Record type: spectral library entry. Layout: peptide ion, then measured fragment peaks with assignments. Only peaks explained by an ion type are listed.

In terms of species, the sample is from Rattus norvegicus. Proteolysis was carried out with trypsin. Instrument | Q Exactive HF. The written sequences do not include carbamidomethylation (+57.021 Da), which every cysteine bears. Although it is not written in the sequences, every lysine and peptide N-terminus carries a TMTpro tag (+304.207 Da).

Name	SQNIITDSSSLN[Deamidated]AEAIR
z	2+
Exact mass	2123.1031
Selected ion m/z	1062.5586
m/z  Relative  label
175.119  305  y1
305.214  166  intact tag
359.240  191  y3
364.251  59  a1
392.246  206  b1
520.305  147  b2
559.320  939  y5
634.347  398  b3
674.347  76  y6
719.436  182  a4
747.432  532  b4
860.516  411  b5
874.466  64  y8
961.493  91  y9
961.565  94  b6
1048.526  1000  y10
1076.590  310  b7
1163.545  173  y11
1264.602  510  y12
1377.686  557  y13
1490.771  194  y14
1565.797  215  b12
1604.813  210  y15
1714.859  62  y16-18
1732.867  112  y16
1819.904  111  b15-17
1949.989  65  b16
END
ID confidence: confident

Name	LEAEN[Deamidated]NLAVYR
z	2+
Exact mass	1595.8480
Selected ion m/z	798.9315
m/z  Relative  label
136.076  20  Imm-Y
158.092  16  y1-17
175.119  104  y1
228.134  15  NL internal
230.077  15  N[Deamidated]N internal
299.171  19  NLA internal
305.214  42  intact tag
321.156  50  y2-17
338.182  26  y2
390.303  39  a1
398.240  11  NLAV internal
418.298  81  b1
420.224  16  y3-17
437.250  19  y3
508.288  25  y4
547.341  70  b2
618.378  48  b3
621.371  26  y5
718.388  43  y6-17
735.414  829  y6
747.420  90  b4
789.927  16  p-18(2+)
790.416  13  p-17(2+)
833.415  29  y7-17
850.441  210  y7
862.447  134  b5
976.490  94  b6
979.485  30  y8
1050.521  114  y9
1089.574  64  b7
1160.612  50  b8
1179.563  101  y10
1259.681  26  b9
1596.854  1000  p
END
ID confidence: confident